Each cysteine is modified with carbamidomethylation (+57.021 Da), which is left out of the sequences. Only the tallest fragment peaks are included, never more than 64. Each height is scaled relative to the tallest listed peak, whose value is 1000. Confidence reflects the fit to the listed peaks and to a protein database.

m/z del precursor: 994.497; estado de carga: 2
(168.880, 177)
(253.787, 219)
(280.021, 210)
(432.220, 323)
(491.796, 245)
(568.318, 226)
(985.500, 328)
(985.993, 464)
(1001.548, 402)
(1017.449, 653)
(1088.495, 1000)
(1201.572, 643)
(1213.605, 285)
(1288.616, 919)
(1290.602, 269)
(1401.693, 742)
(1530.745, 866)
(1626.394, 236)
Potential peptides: {"ESLKELSLAGNELGDEGAR": 0.90}
Modified residues: none | Calculated mass: 1986.9858 Da | Protein: Ribonuclease inhibitor (RNH1, P13489) | Taxon: Homo sapiens
Peak identities: 432.220: y4, 985.500: p-H2O 2+, 985.993: p-NH3 2+, 1017.449: y10, 1088.495: y11, 1201.572: y12, 1288.616: y13, 1401.693: y14, 1530.745: y15

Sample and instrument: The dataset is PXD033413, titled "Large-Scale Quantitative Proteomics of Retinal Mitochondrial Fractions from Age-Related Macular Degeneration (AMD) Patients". The specimen is from Homo sapiens. The sample: material: retinal pigment epithelium, organelle-enriched fraction; clinical group: early AMD (Minnesota Grading System stage 2). The enzyme used for digestion was trypsin. Recorded on Orbitrap Fusion Lumos.